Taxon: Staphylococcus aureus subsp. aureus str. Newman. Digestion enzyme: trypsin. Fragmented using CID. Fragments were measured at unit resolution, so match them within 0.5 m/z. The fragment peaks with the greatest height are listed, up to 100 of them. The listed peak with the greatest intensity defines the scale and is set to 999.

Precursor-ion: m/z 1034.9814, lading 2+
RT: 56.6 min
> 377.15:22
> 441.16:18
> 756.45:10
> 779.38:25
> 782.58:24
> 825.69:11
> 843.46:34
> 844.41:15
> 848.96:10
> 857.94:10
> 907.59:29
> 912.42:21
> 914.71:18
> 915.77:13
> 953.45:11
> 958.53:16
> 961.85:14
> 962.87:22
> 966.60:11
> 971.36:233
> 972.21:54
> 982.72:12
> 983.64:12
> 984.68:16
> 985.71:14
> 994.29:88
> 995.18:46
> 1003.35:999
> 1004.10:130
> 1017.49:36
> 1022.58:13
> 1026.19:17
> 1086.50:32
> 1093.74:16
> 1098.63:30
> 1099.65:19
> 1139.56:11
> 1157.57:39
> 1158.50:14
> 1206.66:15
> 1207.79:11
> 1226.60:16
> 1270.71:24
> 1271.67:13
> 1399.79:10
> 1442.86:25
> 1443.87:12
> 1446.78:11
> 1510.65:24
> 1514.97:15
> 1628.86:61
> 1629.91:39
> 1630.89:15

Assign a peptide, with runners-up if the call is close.
AGINSVQELADKSEADM(ox)M(ox)K
P(correct): 0.99

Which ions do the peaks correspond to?
971.36: y8, 1628.86: b16, 972.21: y8 isotope, 1629.91: b16 isotope, 1157.57: y10, 843.46: y7, 1086.50: y9, 1098.63: b11, 1442.86: b14, 782.58: b8-NH3, 1510.65: y13-NH3, 1270.71: y11, 912.42: b9, 1099.65: b11 isotope, 844.41: y7 isotope, 1158.50: y10 isotope, 1271.67: y11 isotope, 1443.87: b14 isotope

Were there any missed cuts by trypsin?
missed=1; after K12.